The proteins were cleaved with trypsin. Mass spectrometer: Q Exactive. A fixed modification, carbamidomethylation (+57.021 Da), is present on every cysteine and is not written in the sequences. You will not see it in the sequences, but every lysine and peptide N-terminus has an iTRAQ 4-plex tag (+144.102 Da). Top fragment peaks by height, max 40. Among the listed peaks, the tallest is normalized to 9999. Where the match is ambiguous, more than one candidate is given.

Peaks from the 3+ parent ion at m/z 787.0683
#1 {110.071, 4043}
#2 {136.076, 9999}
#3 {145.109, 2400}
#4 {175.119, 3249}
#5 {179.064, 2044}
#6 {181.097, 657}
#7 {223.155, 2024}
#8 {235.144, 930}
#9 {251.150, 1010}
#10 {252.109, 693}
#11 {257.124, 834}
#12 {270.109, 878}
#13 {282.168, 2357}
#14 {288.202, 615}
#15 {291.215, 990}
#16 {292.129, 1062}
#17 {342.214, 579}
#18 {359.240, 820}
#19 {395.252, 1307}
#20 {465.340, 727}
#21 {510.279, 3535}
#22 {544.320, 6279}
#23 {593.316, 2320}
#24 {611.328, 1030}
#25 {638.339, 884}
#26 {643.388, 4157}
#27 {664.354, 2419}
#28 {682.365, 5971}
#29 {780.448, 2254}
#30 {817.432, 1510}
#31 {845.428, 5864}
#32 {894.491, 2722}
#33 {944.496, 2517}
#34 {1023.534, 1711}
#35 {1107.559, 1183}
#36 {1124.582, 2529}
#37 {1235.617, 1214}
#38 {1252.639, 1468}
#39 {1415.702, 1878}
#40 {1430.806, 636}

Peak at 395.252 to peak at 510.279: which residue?
Delta = 115.027; match: aspartate (D) (residue mass 115.027).

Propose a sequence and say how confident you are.
HIDTAYVYQTENHVGQAIR, 0.99

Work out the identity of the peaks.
[(110.07, "H immonium"), (136.08, "Y immonium"), (145.11, "tag ion"), (175.12, "y1+"), (252.11, "internal NH"), (257.12, "internal GQA"), (282.17, "b1+"), (288.20, "y2+"), (292.13, "internal YQ"), (342.21, "y3-NH3+"), (359.24, "y3+"), (395.25, "b2+"), (510.28, "b3+"), (544.32, "y5+"), (593.32, "b4-H2O+"), (611.33, "b4+"), (643.39, "y6+"), (664.35, "b5-H2O+"), (682.37, "b5+"), (780.45, "y7+"), (817.43, "a6+"), (845.43, "b6+"), (894.49, "y8+"), (944.50, "b7+"), (1023.53, "y9+"), (1107.56, "b8+"), (1124.58, "y10+"), (1235.62, "b9+"), (1252.64, "y11+"), (1415.70, "y12+")]